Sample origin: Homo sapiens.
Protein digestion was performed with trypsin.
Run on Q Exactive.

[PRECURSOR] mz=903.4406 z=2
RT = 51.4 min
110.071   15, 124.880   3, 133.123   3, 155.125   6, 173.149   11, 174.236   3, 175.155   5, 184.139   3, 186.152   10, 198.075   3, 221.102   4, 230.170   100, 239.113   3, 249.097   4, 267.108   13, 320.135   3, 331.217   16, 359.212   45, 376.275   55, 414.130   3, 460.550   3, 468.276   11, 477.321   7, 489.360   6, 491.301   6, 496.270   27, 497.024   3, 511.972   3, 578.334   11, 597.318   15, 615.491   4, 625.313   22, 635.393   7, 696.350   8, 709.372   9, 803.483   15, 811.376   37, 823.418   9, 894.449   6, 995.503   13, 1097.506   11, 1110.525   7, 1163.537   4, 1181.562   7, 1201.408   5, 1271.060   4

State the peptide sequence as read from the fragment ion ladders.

The neutral mass calculated from the precursor m/z 903.4406 and charge 2+ is 1804.867 Da.

Reading from the C-terminal end, the y series starts at water plus a proton (19.018):
y1 376.275: +357.257 = K(+229.16)
y2 491.301: +115.026 = D
y3 578.334: +87.033 = S
y4 709.372: +131.038 = M
y5 823.418: +114.046 = N
y6 894.449: +71.031 = A
y7 995.503: +101.054 = T
y8 1110.525: +115.022 = D
y9 1181.562: +71.037 = A
Last y ion to MH+: 624.31 = unidentified residues

b-ion series, N-terminus onward, starting at 1.007 (a proton):
b1 359.212: +358.205 = E with the terminal +229.16
b2 496.270: +137.058 = H
b3 625.313: +129.043 = E
b4 696.350: +71.037 = A
b5 811.376: +115.026 = D
b? 1097.506: +286.130 = unidentified residues

Matched to [+229.1629]-EHEADTANMSDK[+229.1629], 1804.867 Da calc.

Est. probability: 99%
Assignments: 110.071 -> immonium H | 230.170 -> tag ion | 239.113 -> HE-CO internal | 249.097 -> HE-H2O internal | 267.108 -> HE internal | 331.217 -> a1 | 359.212 -> b1 | 376.275 -> y1 | 468.276 -> a2 | 491.301 -> y2 | 496.270 -> b2 | 578.334 -> y3 | 597.318 -> a3 | 625.313 -> b3 | 696.350 -> b4 | 709.372 -> y4 | 811.376 -> b5 | 823.418 -> y5 | 894.449 -> y6 | 995.503 -> y7 | 1097.506 -> b8 | 1110.525 -> y8 | 1181.562 -> y9